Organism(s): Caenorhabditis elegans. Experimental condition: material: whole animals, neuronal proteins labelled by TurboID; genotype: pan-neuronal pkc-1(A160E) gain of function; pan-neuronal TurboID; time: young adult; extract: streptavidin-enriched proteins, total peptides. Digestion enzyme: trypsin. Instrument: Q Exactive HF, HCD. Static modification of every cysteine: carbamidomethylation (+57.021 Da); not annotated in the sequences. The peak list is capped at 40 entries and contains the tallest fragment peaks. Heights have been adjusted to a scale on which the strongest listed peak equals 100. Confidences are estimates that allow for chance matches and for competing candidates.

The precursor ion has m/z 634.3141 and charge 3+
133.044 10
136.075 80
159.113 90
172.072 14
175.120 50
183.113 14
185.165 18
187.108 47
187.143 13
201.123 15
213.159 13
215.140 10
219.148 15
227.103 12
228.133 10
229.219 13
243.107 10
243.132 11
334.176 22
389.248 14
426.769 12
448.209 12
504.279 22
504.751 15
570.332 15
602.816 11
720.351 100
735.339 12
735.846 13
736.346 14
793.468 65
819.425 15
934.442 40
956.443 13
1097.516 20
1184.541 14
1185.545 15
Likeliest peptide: SVFVGNISYDVSEDTIR (confident, 99%)
Chemical formula: C83H129N21O30 | Theoretical neutral mass: 1899.9214 Da | Error: -0.5 ppm | Intensity explained: 68% | Cleavages seen: 10 of 16 | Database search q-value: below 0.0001 | Protein match: RRM domain-containing protein (cpf-2, O45577) | Location: 19-35 | Organism: Caenorhabditis elegans | Precursor neutral mass: 1899.920 Da | Order taken from the database: S1-V2, V4-I7, S12-E13, T15-I16
Fragment annotation:
133.044 10 none
136.075 80 immonium Y
159.113 90 a2
172.072 14 GN internal
175.120 50 y1
183.113 14 IS-18 internal
185.165 18 none
187.108 47 b2
187.143 13 TI-28 internal
201.123 15 IS internal
213.159 13 none
215.140 10 TI internal
219.148 15 none
227.103 12 none
228.133 10 NI internal
229.219 13 none
243.107 10 none
243.132 11 none
334.176 22 b3
389.248 14 y3
426.769 12 none
448.209 12 none
504.279 22 y4
504.751 15 none
570.332 15 none
602.816 11 none
720.351 100 y6
735.339 12 none
735.846 13 none
736.346 14 none
793.468 65 none
819.425 15 y7
934.442 40 y8
956.443 13 none
1097.516 20 y9
1184.541 14 y10
1185.545 15 y10 iso1